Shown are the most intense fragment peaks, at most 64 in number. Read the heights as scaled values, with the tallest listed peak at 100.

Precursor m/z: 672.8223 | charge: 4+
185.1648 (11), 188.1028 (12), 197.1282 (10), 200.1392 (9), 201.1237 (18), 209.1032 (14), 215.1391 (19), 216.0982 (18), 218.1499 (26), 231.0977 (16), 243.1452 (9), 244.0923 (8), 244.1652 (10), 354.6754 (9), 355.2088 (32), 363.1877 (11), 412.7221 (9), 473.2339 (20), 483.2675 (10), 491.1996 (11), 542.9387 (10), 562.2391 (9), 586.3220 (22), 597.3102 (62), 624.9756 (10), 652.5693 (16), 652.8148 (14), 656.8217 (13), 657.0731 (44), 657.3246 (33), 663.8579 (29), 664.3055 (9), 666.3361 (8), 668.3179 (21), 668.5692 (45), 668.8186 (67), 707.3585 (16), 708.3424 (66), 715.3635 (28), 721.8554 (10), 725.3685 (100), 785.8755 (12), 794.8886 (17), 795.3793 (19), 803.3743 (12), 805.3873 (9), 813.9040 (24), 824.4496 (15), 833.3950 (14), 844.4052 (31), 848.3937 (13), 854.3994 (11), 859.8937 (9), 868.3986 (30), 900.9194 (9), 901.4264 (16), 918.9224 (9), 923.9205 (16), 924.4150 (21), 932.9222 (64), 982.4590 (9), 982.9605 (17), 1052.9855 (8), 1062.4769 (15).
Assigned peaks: internal NT-CO 188.10, y2-H2O 200.14, y2-NH3 201.12, internal HA 209.10, internal NT 216.10, y2 218.15, internal TE 231.10, b2 243.15, y6-NH3++ 354.68, y3 355.21, y6++ 363.19, y7++ 412.72, b4 473.23, y4 483.27, y13+++ 542.94, b5 586.32, y5 597.31, precursor-CH4SO++++ 656.82, b10-H2O++ 657.32, b10++ 666.34, precursor-H2O++++ 668.32, precursor-NH3++++ 668.57, precursor-NH3++++ M+1 668.82, y6-NH3 708.34, b6 715.36, b11-NH3++ 721.86, y6 725.37, b12-H2O++ 785.88, b12++ 794.89, y13-NH3++ 805.39, y13++ 813.90, b7 844.41, b13-NH3++ 859.89, b13++ 868.40, b14-H2O++ 923.92, b14-NH3++ 924.42, b14++ 932.92, b15++ 982.46, b15++ M+1 982.96, b8 1062.48
Peptide: KNTELEEW(diox)LRQEM(ox)EVQNQHAK
Est. probability: 0.90
Chemical formula: C112H178N34O41S | Calculated mass: 2687.2609 Da | Precursor mass error: -0.3 ppm | Backbone bonds with an ion: 15 of 20 | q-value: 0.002 | Protein's organism: Homo sapiens | Order not fixed by the main ion series: K1-N2, T3-E4, L9-R10, Q11-E12, A20-K21

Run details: This one is from Homo sapiens. Recorded for this sample: material: purified recombinant MRN complex with ATM and DNA; strain: Expi293F (expression host); treatment: BS3 crosslinking with 80 bp dsDNA, ATP and ATM; extract: in-gel trypsin digest. The protease used was trypsin. Spectrometer: Orbitrap Exploris 480. Where isotope peaks gave a fragment's charge, it was converted to its singly charged m/z.